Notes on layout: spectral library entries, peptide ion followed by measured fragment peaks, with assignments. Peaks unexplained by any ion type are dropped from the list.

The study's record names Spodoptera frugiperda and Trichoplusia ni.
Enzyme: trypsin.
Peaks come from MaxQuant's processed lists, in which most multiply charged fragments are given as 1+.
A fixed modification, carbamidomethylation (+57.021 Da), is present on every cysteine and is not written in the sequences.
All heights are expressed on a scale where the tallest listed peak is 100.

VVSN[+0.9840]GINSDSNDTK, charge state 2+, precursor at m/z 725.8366
129.102	6	y_1-H2O
130.086	3	y_1-NH3
147.113	6	y_1
159.113	2	int. VS-CO
171.149	100	a_2
184.073	1	int. NS-H2O
185.056	2	int. SN[+0.9840]-H2O
187.108	5	int. VS
199.144	39	b_2
202.082	4	int. NS
203.066	4	int. SN[+0.9840]
228.134	2	int. IN
230.150	3	y_2-H2O
242.077	2	int. SN[+0.9840]G-H2O
248.160	18	y_2
260.088	12	int. SN[+0.9840]G
286.140	2	int. N[+0.9840]GI
286.176	5	b_3
317.109	3	int. NSD
345.177	17	y_3-H2O
363.187	5	y_3
373.172	4	int. SN[+0.9840]GI
460.205	2	y_4-NH3
477.230	5	y_4
547.239	2	y_5-NH3
564.262	21	y_5
679.288	10	y_6
748.310	2	y_7-H2O
749.299	2	y_7-NH3
766.320	20	y_7
862.353	3	y_8-H2O
863.338	10	y_8-NH3
880.363	37	y_8
975.432	2	y_9-H2O
993.448	7	y_9
1033.448	2	y_10-NH3
1050.468	18	y_10
1148.475	3	y_11-NH3
1165.495	9	y_11
1234.514	9	y_12-H2O
1252.528	26	y_12
Confidence: 0.99

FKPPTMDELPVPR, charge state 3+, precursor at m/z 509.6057
120.081	100	Imm-F
158.093	7	y_1-NH3
175.119	31	y_1
234.650	13	y_4++
255.145	24	y_2-NH3
272.172	34	y_2
276.171	6	b_2
296.160	8	int. PPT
371.239	6	y_3
468.293	100	y_4
581.376	8	y_5
671.267	11	int. PPTMDE
710.418	6	y_6
929.412	7	b_8-NH3
946.435	9	b_8
Confidence: 0.99

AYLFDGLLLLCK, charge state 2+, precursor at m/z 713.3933
120.081	32	Imm-F
129.102	18	y_1-H2O
130.086	9	y_1-NH3
133.043	8	Imm-C(cam)
136.076	64	Imm-Y
143.118	6	int. GL-CO
147.113	21	y_1
171.113	6	int. GL
199.181	5	int. LL-CO
207.113	100	a_2
227.175	8	int. LL
235.108	87	b_2
284.197	19	int. GLL
286.140	12	int. DGL
289.133	6	y_2-H2O
307.143	45	y_2
320.124	5	int. FDG
348.192	12	b_3
397.281	7	int. GLLL
399.225	15	int. DGLL
420.228	29	y_3
433.209	6	int. LFDG
533.313	19	y_4
646.394	13	y_5
816.496	15	y_7
931.530	18	y_8
1078.595	18	y_9
Confidence: 0.99

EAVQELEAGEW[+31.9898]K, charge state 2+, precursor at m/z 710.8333
129.066	8	int. AG
129.102	33	y_1-H2O
130.086	13	y_1-NH3
143.118	13	int. AV-CO
147.113	25	y_1
171.113	10	int. AV
173.092	50	a_2
183.077	38	b_2-H2O
187.072	12	int. GE
200.139	30	int. VQ-CO
201.087	100	b_2
215.139	11	int. EL-CO
228.134	47	int. VQ
240.098	10	int. QE-H2O
243.133	16	int. EL
258.109	42	int. QE
282.145	31	b_3-H2O
299.171	12	int. AVQ
300.153	10	b_3
348.155	40	y_2-NH3
357.177	15	int. VQE
365.182	51	y_2
371.190	11	int. QEL
410.203	8	b_4-H2O
494.227	12	y_3
539.243	12	b_5-H2O
551.247	84	y_4
622.282	88	y_5
733.314	21	y_6-H2O
751.325	51	y_6
864.410	53	y_7
975.436	16	y_8-H2O
993.451	48	y_8
1104.485	37	y_9-NH3
1121.512	16	y_9
Confidence: 0.90